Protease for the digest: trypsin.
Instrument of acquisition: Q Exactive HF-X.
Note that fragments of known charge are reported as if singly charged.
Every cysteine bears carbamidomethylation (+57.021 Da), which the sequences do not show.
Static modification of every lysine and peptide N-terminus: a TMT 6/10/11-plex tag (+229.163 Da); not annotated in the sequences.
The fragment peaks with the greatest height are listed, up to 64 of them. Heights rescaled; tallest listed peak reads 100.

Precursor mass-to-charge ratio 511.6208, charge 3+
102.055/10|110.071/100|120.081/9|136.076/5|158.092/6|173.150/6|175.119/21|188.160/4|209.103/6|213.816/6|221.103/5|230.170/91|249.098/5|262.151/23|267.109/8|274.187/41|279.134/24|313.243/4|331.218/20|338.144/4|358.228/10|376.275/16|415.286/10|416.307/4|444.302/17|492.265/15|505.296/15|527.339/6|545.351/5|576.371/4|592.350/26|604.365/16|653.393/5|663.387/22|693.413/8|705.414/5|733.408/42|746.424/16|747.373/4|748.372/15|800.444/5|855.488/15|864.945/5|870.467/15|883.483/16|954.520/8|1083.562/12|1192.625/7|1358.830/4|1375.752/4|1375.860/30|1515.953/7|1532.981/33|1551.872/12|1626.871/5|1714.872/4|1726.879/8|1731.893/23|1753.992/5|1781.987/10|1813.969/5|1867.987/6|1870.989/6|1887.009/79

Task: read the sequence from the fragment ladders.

The precursor ion (m/z 511.6208, charge 3+) has a neutral mass of 1531.841 Da.

Start at 19.018 (water plus a proton) and follow the y series from the C-terminus:
y1 376.275: +357.257 = K(+229.16)
y3 592.350: +216.075 = possibly D + T, or E + S (order not shown)
y4 663.387: +71.037 = A
y5 800.444: +137.057 = H
Going from the last y ion to the whole peptide (MH+): 732.40 = an open gap

Beginning at a proton (1.007), read the b ions from the N-terminus:
b1 358.228: +357.221 = Q with the terminal +229.16
b2 505.296: +147.068 = F
b3 604.365: +99.069 = V
b4 733.408: +129.043 = E
b5 870.467: +137.059 = H

These singly charged ions give only part of the sequence: QFVEHA{216.075}K.

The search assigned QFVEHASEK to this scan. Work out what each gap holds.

- SE: calculated 216.075, observed 216.075
Its calculated mass is 1531.840 Da, and the precursor gives 1531.841.

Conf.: near certain
Marked peaks: imm. E at 102.06; imm. H at 110.07; imm. F at 120.08; cleaved tag at 230.17; int(EHA) at 338.14; b1 at 358.23; y1 at 376.28; b2 at 505.30; a3 at 576.37; y3 at 592.35; b3 at 604.37; y4 at 663.39; a4 at 705.41; b4 at 733.41; y5 at 800.44; b5 at 870.47